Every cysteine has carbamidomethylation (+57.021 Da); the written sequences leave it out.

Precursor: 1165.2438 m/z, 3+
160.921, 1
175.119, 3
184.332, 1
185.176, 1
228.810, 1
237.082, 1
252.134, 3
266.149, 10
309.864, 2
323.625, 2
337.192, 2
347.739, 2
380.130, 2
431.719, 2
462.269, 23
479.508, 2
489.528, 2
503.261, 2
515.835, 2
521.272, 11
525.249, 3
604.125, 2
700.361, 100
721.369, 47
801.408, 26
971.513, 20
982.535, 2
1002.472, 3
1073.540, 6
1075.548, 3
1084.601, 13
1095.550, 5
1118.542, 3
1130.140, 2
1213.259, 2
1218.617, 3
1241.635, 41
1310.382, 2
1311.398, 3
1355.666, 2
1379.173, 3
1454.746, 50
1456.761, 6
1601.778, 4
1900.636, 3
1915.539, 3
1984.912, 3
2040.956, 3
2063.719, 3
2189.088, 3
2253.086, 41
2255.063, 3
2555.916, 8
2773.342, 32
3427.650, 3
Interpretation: GAMPPAPVPPGTPAPPGPATMM(ox)PDGTLGLTPPTTER, fairly confident
Mods: oxidation on M22 | Calculated monoisotopic mass: 3492.7091 Da | Intensity explained: 84% | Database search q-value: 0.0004 | Observed mass: 3492.710 Da | Residues whose order the peaks leave open: G1-A6, P7-V8, P9-T12, P13-A14, P15-M21, P23-T26, G28-L29, P31-E35
Peak assignments:
ion	m/z
y1+	175.119
PPG internal	252.134
PPA internal	266.149
TMM(ox) internal	380.130
PPAPV internal	462.269
PPGTPA internal	521.272
b6+	525.249
y6+	700.361
b8+	721.369
y7+	801.408
y9+	971.513
b12+	1073.540
y10+	1084.601
y22-NH3++	1118.542
b14+	1241.635
y14+	1454.746
y15+	1601.778
y20-H2O+	2040.956
y22-CH4SO+	2189.088
y22+	2253.086
y28+	2773.342

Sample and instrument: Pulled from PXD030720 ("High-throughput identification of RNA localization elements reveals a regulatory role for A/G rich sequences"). The sample under study is from Mus musculus. Conditions of this sample: material: RNA pull-down eluate from differentiated neuronal cell lysate; extract: desthiobiotinylated RNA affinity purification. The proteins underwent trypsin digestion. Instrument for these spectra: Q Exactive HF. Where isotope peaks gave a fragment's charge, it was converted to its singly charged m/z.